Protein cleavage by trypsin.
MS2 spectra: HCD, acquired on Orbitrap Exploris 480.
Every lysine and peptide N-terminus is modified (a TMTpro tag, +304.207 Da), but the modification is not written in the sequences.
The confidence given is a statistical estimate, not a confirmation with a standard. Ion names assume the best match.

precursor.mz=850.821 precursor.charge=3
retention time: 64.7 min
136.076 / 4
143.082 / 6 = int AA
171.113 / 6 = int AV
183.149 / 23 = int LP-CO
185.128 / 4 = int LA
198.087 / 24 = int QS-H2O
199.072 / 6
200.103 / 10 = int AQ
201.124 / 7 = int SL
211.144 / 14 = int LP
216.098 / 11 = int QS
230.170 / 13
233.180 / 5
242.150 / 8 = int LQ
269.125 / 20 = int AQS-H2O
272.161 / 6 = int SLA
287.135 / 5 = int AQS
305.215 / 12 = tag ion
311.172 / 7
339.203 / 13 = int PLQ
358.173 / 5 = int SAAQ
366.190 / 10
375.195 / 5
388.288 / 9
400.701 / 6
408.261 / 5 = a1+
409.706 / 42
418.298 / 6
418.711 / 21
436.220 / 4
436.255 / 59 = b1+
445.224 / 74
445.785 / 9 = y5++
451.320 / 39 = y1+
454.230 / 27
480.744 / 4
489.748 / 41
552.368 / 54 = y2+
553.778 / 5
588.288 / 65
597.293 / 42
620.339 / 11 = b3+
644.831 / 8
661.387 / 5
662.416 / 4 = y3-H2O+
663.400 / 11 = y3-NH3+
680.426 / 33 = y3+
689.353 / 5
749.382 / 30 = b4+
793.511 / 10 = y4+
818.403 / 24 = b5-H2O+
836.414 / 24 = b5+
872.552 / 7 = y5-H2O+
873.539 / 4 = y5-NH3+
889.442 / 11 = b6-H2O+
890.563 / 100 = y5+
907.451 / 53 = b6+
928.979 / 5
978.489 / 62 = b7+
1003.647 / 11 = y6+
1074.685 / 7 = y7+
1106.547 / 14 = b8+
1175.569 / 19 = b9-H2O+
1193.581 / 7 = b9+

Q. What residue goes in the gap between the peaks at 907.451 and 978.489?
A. The peaks are 71.038 apart, matching alanine (A) with residue mass 71.037.

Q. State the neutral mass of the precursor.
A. In daltons, 2549.441, from (m/z − 1.00728) × 3.

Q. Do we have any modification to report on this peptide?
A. Negative.

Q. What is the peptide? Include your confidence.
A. {"MPSESAAQSLAVALPLQTK": "99%"}

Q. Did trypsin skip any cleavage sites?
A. None.

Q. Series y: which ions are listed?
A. y1, y2, y3, y4, y5, y6 and y7.

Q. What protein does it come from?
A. Pleiotropic regulator 1 (PLRG1, O43660), residues 117 to 135.